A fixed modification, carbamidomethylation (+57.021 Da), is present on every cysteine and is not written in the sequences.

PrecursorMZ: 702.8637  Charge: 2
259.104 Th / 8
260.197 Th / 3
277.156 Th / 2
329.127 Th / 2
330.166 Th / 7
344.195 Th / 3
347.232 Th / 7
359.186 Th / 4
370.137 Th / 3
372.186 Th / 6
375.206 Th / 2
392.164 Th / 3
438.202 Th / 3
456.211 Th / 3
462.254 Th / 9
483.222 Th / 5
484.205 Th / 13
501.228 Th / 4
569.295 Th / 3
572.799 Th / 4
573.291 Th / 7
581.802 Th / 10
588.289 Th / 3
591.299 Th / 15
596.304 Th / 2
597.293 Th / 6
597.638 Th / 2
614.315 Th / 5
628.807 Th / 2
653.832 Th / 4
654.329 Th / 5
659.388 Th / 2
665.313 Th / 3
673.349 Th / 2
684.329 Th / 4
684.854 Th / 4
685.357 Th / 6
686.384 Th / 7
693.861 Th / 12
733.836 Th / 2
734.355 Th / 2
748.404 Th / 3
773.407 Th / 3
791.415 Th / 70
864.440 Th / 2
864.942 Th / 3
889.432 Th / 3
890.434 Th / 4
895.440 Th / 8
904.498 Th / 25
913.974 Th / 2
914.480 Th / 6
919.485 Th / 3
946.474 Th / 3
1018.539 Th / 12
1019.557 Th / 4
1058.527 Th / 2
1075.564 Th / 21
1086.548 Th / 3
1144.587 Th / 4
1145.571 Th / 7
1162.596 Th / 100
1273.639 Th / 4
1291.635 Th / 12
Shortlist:
#1 LESGNLSLEDSLK [0.99]
Molecular formula: C59H101N15O24; Matched intensity: 76%; From protein: Exodeoxyribonuclease 7 small subunit (xseB, Q1D3G1); Order not shown by the fragments: S7-L8, L12-K13
What each peak is: 259.104 -> SGN internal | 260.197 -> y2 | 330.166 -> b3 | 347.232 -> y3 | 372.186 -> SGNL internal | 462.254 -> y4 | 483.222 -> b5-H2O | 484.205 -> b5-NH3 | 501.228 -> b5 | 572.799 -> y11-H2O^2 | 573.291 -> y5-H2O | 581.802 -> y11^2 | 591.299 -> y5 | 596.304 -> b6-H2O | 597.293 -> b6-NH3 | 614.315 -> b6 | 693.861 -> parent-H2O^2 | 773.407 -> y7-H2O | 791.415 -> y7 | 904.498 -> y8 | 1018.539 -> y9 | 1058.527 -> y10-NH3 | 1075.564 -> y10 | 1144.587 -> y11-H2O | 1145.571 -> y11-NH3 | 1162.596 -> y11 | 1273.639 -> y12-H2O | 1291.635 -> y12

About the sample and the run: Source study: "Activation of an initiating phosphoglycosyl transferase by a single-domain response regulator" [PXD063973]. Biological source: Myxococcus xanthus DK 1622. Peptides were produced with trypsin as the protease. Instrument used: Orbitrap Exploris 480. Fragmentation used: HCD.